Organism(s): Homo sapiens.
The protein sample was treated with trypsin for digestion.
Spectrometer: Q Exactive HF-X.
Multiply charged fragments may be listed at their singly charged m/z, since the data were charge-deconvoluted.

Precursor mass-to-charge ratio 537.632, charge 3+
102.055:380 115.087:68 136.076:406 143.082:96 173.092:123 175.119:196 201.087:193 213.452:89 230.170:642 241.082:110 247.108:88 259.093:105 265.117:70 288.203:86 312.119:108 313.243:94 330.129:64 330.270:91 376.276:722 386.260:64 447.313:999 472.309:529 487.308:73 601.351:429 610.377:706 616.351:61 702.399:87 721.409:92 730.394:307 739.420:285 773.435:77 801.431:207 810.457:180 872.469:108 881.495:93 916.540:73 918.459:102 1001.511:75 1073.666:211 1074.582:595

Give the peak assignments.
{"y1": 376.276, "y2": 447.313, "y3": 610.377, "y4": 739.420, "y5": 810.457, "y6": 881.495, "b2": 472.309, "b3": 601.351, "b4": 730.394, "b5": 801.431, "b6": 872.469, "b7": 1001.511, "y4-H2O": 721.409, "a4": 702.399, "a5": 773.435, "int(AA-CO)": 115.087, "int(AA)": 143.082, "int(EA-CO)": 173.092, "int(EA)": 201.087, "int(EE-H2O)": 241.082, "int(EE)": 259.093, "int(EEA-H2O)": 312.119, "int(EEA)": 330.129, "int(K[TMT6plex]E)": 487.308, "int(K[TMT6plex]EE)": 616.351, "immonium E": 102.055, "immonium Y": 136.076, "tag ion": 230.170}

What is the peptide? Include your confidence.
1) NK[TMT6plex]EEAAEYAK[TMT6plex] - confident

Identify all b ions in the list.
b2, b3, b4, b5, b6 and b7.

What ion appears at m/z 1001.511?
The signal at m/z 1001.511 is annotated b7: the first 7 residues (NKEEAAE), charge 1+.